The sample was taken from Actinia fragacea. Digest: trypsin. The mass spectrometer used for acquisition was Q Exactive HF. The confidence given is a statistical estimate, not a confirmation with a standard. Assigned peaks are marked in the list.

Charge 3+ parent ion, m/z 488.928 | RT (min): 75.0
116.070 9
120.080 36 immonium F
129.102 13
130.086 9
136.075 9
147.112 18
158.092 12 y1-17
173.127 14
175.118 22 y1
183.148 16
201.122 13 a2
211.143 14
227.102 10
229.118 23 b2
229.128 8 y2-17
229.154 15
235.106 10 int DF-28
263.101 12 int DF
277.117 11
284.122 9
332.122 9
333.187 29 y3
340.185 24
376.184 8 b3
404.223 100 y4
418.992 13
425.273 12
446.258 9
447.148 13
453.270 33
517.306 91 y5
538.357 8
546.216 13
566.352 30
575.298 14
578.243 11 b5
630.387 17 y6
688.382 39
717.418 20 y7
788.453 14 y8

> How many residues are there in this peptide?
Peptide length = 14 residues.

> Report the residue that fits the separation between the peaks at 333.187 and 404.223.
Spacing 71.036 -> alanine (A), residue mass 71.037.

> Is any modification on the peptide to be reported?
Nope.

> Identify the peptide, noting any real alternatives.
IDFDSVASIIASAR 0.99

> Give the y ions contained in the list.
y1, y3, y4, y5, y6, y7 and y8.